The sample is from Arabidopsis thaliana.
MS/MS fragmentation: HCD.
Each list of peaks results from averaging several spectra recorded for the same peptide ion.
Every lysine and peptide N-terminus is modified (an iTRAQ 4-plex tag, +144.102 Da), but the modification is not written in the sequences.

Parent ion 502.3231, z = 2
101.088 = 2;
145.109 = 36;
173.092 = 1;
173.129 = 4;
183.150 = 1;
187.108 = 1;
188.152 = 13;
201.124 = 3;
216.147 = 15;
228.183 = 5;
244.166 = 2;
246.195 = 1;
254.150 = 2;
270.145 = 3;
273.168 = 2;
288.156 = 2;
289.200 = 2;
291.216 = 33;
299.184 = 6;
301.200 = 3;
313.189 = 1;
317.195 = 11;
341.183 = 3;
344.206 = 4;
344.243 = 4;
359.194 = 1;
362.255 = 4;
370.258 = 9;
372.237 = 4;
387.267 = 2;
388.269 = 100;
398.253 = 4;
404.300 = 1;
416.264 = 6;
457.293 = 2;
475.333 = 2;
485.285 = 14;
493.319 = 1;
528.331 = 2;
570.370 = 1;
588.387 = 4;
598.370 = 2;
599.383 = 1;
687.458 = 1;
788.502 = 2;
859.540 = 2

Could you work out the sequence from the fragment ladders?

The precursor's neutral mass is 1002.632 Da, given m/z 502.3231 and charge 2+.

y series, read from the C-terminus, starting from water plus a proton (19.018):
y1 291.216: +272.198 = K(+144.10)
y2 388.269: +97.053 = P
y4 588.387: +200.118 = a gap that may be L/I + S, or T + V (this step gives no order)
y5 687.458: +99.071 = V
y6 788.502: +101.044 = T
Beyond the last y ion, up to the whole peptide (MH+): 215.14 = A with the terminal +144.10

b-ion series, N-terminus onward, starting at 1.007 (a proton):
b1 216.147: +215.140 = A with the terminal +144.10
b2 317.195: +101.048 = T
b3 416.264: +99.069 = V

Result: ATV[gap 200.118]PK, incomplete where a mass is shown.

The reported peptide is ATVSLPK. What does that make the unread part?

200.118 = SL (calculated 200.116)
The peptide's calculated mass is 1002.632 Da.

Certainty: 99%
Peak labels:
- 145.109: cleaved tag
- 173.129: internal TV-CO
- 187.108: internal VS
- 188.152: a1
- 201.124: internal TV
- 216.147: b1
- 270.145: internal TVS-H2O
- 288.156: internal TVS
- 289.200: a2
- 291.216: y1
- 299.184: b2-H2O
- 317.195: b2
- 370.258: y2-H2O
- 388.269: y2
- 398.253: b3-H2O
- 416.264: b3
- 485.285: b4-H2O
- 493.319: p-H2O(2+)
- 570.370: y4-H2O
- 588.387: y4
- 598.370: b5-H2O
- 599.383: b5-H2O 13C
- 687.458: y5
- 788.502: y6